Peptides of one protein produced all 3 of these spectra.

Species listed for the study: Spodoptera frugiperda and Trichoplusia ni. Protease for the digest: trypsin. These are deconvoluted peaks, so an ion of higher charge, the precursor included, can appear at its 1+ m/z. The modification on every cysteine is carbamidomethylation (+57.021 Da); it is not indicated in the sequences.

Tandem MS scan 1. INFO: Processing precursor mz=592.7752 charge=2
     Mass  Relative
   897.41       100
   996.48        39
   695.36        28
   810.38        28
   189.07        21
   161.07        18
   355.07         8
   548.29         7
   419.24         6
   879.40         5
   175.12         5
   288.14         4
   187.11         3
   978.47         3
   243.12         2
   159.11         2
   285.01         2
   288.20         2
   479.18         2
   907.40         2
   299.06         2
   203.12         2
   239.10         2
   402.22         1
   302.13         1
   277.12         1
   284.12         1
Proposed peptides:
- GMVSDFEMLR (confidence 99%)
Annotation: 897.41 [y7], 996.48 [y8], 695.36 [y5], 810.38 [y6], 189.07 [b2], 161.07 [a2], 548.29 [y4], 419.24 [y3], 879.40 [y7-H2O], 175.12 [y1], 288.14 [b3], 187.11 [internal VS], 978.47 [y8-H2O], 159.11 [internal VS-CO], 288.20 [y2], 479.18 [internal SDFE], 402.22 [y3-NH3], 302.13 [internal VSD], 277.12 [internal FE], 284.12 [internal VSD-H2O]

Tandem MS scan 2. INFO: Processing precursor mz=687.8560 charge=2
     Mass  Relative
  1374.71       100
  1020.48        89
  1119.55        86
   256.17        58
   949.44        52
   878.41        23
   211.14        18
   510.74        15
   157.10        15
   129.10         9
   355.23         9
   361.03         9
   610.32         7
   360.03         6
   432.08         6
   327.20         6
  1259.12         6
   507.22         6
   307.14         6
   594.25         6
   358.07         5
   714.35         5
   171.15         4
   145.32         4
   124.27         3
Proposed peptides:
- GVVVAANKEEACK (confidence 99%)
Annotation: 1374.71 [precursor], 1020.48 [y9], 1119.55 [y10], 256.17 [b3], 949.44 [y8], 878.41 [y7], 510.74 [y9(2+)], 157.10 [b2], 129.10 [a2], 355.23 [b4], 507.22 [y4], 307.14 [y2]

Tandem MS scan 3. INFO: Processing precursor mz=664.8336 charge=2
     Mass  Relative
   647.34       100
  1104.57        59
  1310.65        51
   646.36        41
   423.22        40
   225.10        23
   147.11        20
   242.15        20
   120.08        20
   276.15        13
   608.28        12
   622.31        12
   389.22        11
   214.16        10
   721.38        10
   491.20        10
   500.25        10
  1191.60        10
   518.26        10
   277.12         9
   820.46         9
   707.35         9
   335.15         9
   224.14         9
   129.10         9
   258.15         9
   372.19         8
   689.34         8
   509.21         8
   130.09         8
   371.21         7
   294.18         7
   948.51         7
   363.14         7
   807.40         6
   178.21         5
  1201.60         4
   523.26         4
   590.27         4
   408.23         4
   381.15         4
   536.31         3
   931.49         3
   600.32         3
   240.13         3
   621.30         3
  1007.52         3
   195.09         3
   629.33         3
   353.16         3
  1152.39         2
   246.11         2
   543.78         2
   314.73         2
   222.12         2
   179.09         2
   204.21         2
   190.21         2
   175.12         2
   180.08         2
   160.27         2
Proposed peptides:
- EGGHQVVVDNFK (confidence 99%)
Annotation: 147.11 [y1], 120.08 [imm(F)], 608.28 [b6], 622.31 [y5], 721.38 [y6], 491.20 [b5-H2O], 820.46 [y7], 707.35 [b7], 129.10 [y1-H2O], 689.34 [b7-H2O], 509.21 [b5], 130.09 [y1-NH3], 294.18 [y2], 948.51 [y8], 363.14 [b4-H2O], 523.26 [y4], 590.27 [b6-H2O], 408.23 [y3], 381.15 [b4], 931.49 [y8-NH3], 600.32 [y11(2+)], 353.16 [a4]

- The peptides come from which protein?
  Trifunctional purine biosynthetic protein adenosine-3 (LOC113499068, A0A7E5W3W1, Trichoplusia ni).

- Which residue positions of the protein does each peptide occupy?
  GVVVAANKEEACK (158-170), GMVSDFEMLR (722-731), EGGHQVVVDNFK (771-782).

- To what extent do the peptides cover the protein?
  3% of the protein: 35 of 1374 residues.